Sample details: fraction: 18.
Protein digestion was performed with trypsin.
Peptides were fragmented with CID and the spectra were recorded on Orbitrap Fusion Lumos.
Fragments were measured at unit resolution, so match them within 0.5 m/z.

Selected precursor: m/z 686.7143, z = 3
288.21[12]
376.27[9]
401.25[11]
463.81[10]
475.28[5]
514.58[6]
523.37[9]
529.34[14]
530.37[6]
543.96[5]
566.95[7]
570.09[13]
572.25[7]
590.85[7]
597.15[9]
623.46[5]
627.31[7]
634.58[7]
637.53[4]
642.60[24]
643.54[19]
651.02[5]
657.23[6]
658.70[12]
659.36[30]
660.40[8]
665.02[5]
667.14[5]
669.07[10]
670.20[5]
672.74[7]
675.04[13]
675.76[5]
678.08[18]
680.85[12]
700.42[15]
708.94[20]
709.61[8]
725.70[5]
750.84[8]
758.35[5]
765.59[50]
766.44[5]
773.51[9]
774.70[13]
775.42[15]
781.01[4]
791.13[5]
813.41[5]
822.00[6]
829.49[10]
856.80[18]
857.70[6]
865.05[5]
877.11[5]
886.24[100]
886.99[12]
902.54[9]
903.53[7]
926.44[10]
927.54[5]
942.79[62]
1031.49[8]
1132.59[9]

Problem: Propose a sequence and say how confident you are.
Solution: [TMT6plex]-VGLC[Carbamidomethyl]PGLTEEMIQLLR (99%)

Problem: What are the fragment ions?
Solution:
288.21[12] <y2>
376.27[9] <n/a>
401.25[11] <y3>
463.81[10] <n/a>
475.28[5] <n/a>
514.58[6] <n/a>
523.37[9] <n/a>
529.34[14] <y4>
530.37[6] <y4 13C>
543.96[5] <n/a>
566.95[7] <y9²⁺>
570.09[13] <n/a>
572.25[7] <n/a>
590.85[7] <n/a>
597.15[9] <n/a>
623.46[5] <y10²⁺>
627.31[7] <n/a>
634.58[7] <n/a>
637.53[4] <n/a>
642.60[24] <n/a>
643.54[19] <n/a>
651.02[5] <n/a>
657.23[6] <n/a>
658.70[12] <n/a>
659.36[30] <b4>
660.40[8] <b4 13C>
665.02[5] <n/a>
667.14[5] <n/a>
669.07[10] <n/a>
670.20[5] <n/a>
672.74[7] <n/a>
675.04[13] <n/a>
675.76[5] <n/a>
678.08[18] <n/a>
680.85[12] <parent-H2O³⁺>
700.42[15] <y12²⁺>
708.94[20] <b11²⁺>
709.61[8] <n/a>
725.70[5] <n/a>
750.84[8] <n/a>
758.35[5] <n/a>
765.59[50] <b12²⁺>
766.44[5] <n/a>
773.51[9] <y6>
774.70[13] <n/a>
775.42[15] <n/a>
781.01[4] <n/a>
791.13[5] <n/a>
813.41[5] <b6>
822.00[6] <n/a>
829.49[10] <b13²⁺>
856.80[18] <n/a>
857.70[6] <n/a>
865.05[5] <n/a>
877.11[5] <n/a>
886.24[100] <b14²⁺>
886.99[12] <n/a>
902.54[9] <y7>
903.53[7] <y7 13C>
926.44[10] <b7>
927.54[5] <b7 13C>
942.79[62] <b15²⁺>
1031.49[8] <y8>
1132.59[9] <y9>

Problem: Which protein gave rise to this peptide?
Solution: DNA repair protein RAD51 homolog 4 (RAD51D, O75771), residues 6 to 21.

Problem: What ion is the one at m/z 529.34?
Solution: mz=529.34; ion=y4; description=the last 4 residues (QLLR), charge 1+

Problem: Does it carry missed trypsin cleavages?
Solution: No site was missed.

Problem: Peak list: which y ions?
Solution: y2, y3, y4, y6, y7, y8, y9, y10 and y12.